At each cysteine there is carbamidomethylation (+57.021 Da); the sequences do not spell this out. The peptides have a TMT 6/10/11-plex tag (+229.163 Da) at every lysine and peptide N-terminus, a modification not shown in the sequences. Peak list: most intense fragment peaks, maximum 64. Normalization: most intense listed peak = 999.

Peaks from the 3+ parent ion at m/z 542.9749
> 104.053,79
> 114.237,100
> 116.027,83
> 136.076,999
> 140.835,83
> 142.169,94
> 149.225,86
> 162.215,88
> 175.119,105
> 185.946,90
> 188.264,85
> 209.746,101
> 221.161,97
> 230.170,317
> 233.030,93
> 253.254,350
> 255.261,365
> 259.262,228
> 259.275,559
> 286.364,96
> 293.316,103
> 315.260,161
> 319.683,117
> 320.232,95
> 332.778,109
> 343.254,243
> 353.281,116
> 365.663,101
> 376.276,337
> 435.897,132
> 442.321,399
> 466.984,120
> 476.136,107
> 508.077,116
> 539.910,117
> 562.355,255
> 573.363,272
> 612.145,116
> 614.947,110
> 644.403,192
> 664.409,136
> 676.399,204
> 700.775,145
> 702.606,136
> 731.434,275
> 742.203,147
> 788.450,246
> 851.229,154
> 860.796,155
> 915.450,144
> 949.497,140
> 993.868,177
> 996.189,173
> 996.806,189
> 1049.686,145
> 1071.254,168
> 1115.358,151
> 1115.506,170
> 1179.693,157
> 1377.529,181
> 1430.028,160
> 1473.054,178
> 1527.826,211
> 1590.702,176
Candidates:
1. LVMASGYNWK - 0.99
Mods: only the fixed ones | Chemical formula: C70[13C]8H121N15[15N]2O18S | Precursor error: +1.4 ppm | Explained intensity: 34% | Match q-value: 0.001 | Protein's organism: Mytilus galloprovincialis | Order taken from the database: none
Assigned peaks:
- 104.053: immonium M
- 136.076: immonium Y
- 230.170: tag ion
- 315.260: a(1)
- 343.254: b(1)
- 376.276: y(1)
- 442.321: b(2)
- 562.355: y(2)
- 573.363: b(3)
- 644.403: b(4)
- 676.399: y(3)
- 731.434: b(5)
- 788.450: b(6)

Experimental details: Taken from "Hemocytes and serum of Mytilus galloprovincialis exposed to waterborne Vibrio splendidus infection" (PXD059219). The analysed material came from Mytilus galloprovincialis. Sample conditions: run type: fraction series; material: hemocytes; tmt mix: 5 control and 5 Vibrio splendidus infected pools; fraction: high pH fraction 8. The protein sample was treated with trypsin for digestion. The instrument was LTQ Orbitrap Elite.